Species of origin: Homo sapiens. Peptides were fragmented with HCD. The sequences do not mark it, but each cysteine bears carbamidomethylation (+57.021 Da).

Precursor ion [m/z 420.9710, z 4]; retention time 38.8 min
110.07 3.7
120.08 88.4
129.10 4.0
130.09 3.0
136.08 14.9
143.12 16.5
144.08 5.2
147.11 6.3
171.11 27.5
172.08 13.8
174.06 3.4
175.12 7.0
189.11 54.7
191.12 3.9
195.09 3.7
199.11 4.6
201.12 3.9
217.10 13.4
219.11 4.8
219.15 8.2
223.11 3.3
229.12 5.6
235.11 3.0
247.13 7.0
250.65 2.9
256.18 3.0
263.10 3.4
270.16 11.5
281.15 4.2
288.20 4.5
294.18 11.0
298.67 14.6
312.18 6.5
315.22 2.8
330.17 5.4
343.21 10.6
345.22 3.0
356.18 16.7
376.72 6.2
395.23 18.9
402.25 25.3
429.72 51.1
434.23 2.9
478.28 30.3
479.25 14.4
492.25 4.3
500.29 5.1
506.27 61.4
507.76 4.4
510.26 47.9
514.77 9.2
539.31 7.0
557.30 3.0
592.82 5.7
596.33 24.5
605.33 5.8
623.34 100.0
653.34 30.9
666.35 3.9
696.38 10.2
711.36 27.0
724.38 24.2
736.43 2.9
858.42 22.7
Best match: RVSYFAVFDGHGGIR (near certain)
Modifications: none
Formula: C77H113N23O20
Precursor error: +1.0 ppm
Protein: Integrin-linked kinase-associated serine/threonine phosphatase 2C (ILKAP, Q9H0C8)
Neutral mass: 1679.855 Da
Order taken from the database: R1-V2
Peaks accounted for:
110.07 3.7 [immonium H]
120.08 88.4 [immonium F]
129.10 4.0 [unknown]
130.09 3.0 [unknown]
136.08 14.9 [immonium Y]
143.12 16.5 [internal-AV-28]
144.08 5.2 [unknown]
147.11 6.3 [unknown]
171.11 27.5 [internal-AV]
172.08 13.8 [unknown]
174.06 3.4 [unknown]
175.12 7.0 [y1]
189.11 54.7 [unknown]
191.12 3.9 [internal-FA-28]
195.09 3.7 [internal-GH]
199.11 4.6 [unknown]
201.12 3.9 [unknown]
217.10 13.4 [unknown]
219.11 4.8 [internal-FA]
219.15 8.2 [unknown]
223.11 3.3 [unknown]
229.12 5.6 [unknown]
235.11 3.0 [internal-FD-28]
247.13 7.0 [unknown]
250.65 2.9 [unknown]
256.18 3.0 [b2]
263.10 3.4 [internal-FD]
270.16 11.5 [y5^2]
281.15 4.2 [unknown]
288.20 4.5 [y2]
294.18 11.0 [unknown]
298.67 14.6 [y6^2]
312.18 6.5 [unknown]
315.22 2.8 [a3]
330.17 5.4 [unknown]
343.21 10.6 [b3]
345.22 3.0 [y3]
356.18 16.7 [y7^2]
376.72 6.2 [unknown]
395.23 18.9 [unknown]
402.25 25.3 [y4]
429.72 51.1 [y8^2]
434.23 2.9 [unknown]
478.28 30.3 [a4]
479.25 14.4 [y9^2]
492.25 4.3 [unknown]
500.29 5.1 [unknown]
506.27 61.4 [b4]
507.76 4.4 [unknown]
510.26 47.9 [unknown]
514.77 9.2 [y10^2]
539.31 7.0 [y5]
557.30 3.0 [unknown]
592.82 5.7 [unknown]
596.33 24.5 [y6]
605.33 5.8 [unknown]
623.34 100.0 [unknown]
653.34 30.9 [b5]
666.35 3.9 [unknown]
696.38 10.2 [a6]
711.36 27.0 [y7]
724.38 24.2 [b6]
736.43 2.9 [unknown]
858.42 22.7 [y8]